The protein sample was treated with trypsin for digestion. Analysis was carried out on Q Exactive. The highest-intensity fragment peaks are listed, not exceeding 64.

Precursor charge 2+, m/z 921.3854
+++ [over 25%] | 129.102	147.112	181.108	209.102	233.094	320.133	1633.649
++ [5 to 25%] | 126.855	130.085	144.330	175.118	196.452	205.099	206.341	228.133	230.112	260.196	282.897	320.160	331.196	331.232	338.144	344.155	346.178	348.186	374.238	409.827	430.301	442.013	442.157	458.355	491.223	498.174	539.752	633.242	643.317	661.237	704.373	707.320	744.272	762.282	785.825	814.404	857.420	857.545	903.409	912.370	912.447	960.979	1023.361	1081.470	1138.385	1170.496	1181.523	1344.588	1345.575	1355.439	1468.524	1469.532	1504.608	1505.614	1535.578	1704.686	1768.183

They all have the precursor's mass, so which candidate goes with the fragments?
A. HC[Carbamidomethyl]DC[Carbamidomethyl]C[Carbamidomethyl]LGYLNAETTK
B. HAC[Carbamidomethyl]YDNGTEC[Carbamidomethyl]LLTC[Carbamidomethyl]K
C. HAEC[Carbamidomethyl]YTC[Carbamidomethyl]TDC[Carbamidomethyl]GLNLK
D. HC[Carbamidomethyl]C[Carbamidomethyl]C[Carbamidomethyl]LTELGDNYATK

The answer is C, HAEC[Carbamidomethyl]YTC[Carbamidomethyl]TDC[Carbamidomethyl]GLNLK. b and y ions that find a matching peak: 2 for A, 5 for B, 18 for C and 3 for D.

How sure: 0.99
What each peak is: 129.102 = y1-H2O | 130.085 = y1-NH3 | 147.112 = y1 | 181.108 = a2 | 209.102 = b2 | 228.133 = int(LN) | 260.196 = y2 | 320.133 = b3-H2O | 338.144 = b3 | 374.238 = y3 | 498.174 = b4 | 633.242 = a5 | 661.237 = b5 | 704.373 = y6 | 744.272 = b6-H2O | 762.282 = b6 | 912.370 = parent-H2O^2 | 1023.361 = b8 | 1138.385 = b9 | 1181.523 = y10 | 1344.588 = y11 | 1355.439 = b11 | 1468.524 = b12 | 1469.532 = b12 isotope | 1504.608 = y12 | 1505.614 = y12 isotope | 1633.649 = y13 | 1704.686 = y14